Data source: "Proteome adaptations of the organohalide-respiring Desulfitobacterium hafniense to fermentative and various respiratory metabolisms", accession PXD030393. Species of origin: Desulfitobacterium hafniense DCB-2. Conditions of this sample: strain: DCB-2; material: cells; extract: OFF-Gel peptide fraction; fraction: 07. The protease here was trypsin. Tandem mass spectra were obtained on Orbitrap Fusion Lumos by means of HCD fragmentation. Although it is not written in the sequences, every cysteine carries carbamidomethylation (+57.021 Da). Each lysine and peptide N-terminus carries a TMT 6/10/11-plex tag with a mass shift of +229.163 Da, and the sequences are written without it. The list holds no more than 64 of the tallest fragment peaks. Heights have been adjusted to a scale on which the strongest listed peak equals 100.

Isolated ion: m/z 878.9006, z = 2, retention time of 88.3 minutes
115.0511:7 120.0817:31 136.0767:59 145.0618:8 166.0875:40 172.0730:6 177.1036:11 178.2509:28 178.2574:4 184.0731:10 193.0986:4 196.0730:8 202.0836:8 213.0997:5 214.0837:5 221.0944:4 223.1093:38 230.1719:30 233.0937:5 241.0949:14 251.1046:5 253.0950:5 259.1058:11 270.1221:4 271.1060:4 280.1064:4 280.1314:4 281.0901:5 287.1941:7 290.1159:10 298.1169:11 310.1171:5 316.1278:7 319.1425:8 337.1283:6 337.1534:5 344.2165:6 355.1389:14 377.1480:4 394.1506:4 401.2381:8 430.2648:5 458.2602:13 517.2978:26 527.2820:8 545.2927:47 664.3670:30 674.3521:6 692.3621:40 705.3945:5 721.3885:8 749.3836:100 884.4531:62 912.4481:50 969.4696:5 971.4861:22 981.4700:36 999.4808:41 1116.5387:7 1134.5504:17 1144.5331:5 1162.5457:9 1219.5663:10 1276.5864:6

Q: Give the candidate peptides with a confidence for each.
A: GGGGSFGYSYGGGSGGGF
Reliability: 99%

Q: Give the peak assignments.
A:
115.0511	internal GG
120.0817	immonium F
136.0767	immonium Y
145.0618	internal GS
166.0875	y1
172.0730	internal GGG
184.0731	internal GGS-H2O
193.0986	internal GY-CO
202.0836	internal GGS
221.0944	internal GY
223.1093	y2
230.1719	intact tag
233.0937	internal YS-H2O
251.1046	internal YS
259.1058	internal GGGS
280.1314	y3
287.1941	b1
319.1425	y4-H2O
337.1534	y4
344.2165	b2
401.2381	b3
430.2648	a4
458.2602	b4
517.2978	a5
527.2820	b5-H2O
545.2927	b5
664.3670	a6
674.3521	b6-H2O
692.3621	b6
721.3885	a7
749.3836	b7
884.4531	a8
912.4481	b8
971.4861	a9
981.4700	b9-H2O
999.4808	b9
1134.5504	a10
1144.5331	b10-H2O
1162.5457	b10
1219.5663	b11
1276.5864	b12

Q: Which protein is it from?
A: Keratin, type I cytoskeletal 9 (KRT9, P35527, Homo sapiens), residues 64 to 81.

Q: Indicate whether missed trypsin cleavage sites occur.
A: No site was missed.

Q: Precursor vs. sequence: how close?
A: Calculation gives m/z 878.8919, hence an error of +9.9 ppm.

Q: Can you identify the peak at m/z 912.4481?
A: You are looking at b8 at m/z 912.4481, which corresponds to the first 8 residues (GGGGSFGY), charge 1+.